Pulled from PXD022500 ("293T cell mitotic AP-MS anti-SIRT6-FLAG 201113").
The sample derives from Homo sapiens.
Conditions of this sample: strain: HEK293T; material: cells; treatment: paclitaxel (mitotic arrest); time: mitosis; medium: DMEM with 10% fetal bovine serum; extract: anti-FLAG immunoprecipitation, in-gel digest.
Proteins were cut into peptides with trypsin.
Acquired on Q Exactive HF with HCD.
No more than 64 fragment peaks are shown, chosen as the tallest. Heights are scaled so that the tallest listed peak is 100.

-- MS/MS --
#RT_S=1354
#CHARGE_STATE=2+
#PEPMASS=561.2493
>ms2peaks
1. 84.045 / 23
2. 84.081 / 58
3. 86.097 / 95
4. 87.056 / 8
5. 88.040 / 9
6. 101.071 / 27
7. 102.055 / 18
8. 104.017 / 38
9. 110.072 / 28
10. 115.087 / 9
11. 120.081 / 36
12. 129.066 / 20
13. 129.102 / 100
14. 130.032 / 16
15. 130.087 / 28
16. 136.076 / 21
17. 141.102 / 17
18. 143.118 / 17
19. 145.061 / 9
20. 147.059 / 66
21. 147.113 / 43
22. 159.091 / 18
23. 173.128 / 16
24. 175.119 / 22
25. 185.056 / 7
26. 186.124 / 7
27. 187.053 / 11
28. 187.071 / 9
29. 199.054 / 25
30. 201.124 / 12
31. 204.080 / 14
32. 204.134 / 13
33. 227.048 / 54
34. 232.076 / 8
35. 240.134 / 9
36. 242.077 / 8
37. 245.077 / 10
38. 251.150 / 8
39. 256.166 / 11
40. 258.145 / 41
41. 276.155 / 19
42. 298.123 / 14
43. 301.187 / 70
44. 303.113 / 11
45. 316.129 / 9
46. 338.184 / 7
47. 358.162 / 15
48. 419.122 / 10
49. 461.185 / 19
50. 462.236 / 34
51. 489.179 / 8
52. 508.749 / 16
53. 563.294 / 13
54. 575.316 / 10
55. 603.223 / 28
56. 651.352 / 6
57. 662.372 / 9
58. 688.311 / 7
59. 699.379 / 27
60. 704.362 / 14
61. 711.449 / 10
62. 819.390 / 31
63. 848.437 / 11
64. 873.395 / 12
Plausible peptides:
- AGC[Propionamide]DEIWEK (0.90)
Mods: propionamide on C3; Elemental formula: C48H72N12O17S; Mass error: -1.7 ppm; Matched intensity: 45%; Backbone bonds with an ion: 7 of 8; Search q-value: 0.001; Measured neutral mass: 1120.484 Da
Ion assignments: imm E-H2O at 84.05, imm K-NH3 at 84.08, imm L/I at 86.10, imm D at 88.04, a2 at 101.07, imm E at 102.06, b2 at 129.07, y1-H2O at 129.10, y1-NH3 at 130.09, y1 at 147.11, imm W at 159.09, y2-H2O at 258.15, y2 at 276.16, b3 at 303.11, int DEI at 358.16, int C[Propionamide]DE at 419.12, y3 at 462.24, y4 at 575.32, y5 at 704.36, y6 at 819.39